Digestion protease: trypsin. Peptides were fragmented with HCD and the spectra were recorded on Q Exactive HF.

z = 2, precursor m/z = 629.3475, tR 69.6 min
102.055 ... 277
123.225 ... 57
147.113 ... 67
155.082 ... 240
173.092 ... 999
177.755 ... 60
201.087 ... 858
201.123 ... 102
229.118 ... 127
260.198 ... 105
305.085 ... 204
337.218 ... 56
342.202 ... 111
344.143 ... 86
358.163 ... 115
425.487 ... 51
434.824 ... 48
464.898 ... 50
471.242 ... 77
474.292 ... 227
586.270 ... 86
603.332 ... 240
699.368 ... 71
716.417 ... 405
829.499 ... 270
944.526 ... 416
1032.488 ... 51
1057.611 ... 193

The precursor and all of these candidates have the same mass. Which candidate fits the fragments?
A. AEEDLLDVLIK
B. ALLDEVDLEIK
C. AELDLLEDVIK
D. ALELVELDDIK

Choose C, AELDLLEDVIK.

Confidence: good
Fragment matches: 147.113 -> y1, 260.198 -> y2, 474.292 -> y4, 603.332 -> y5, 716.417 -> y6, 829.499 -> y7, 944.526 -> y8, 1057.611 -> y9, 201.087 -> b2, 173.092 -> a2, 201.123 -> internal LD-CO, 229.118 -> internal LD, 342.202 -> internal LDL, 344.143 -> internal EDV, 471.242 -> internal ELDL, 102.055 -> imm. E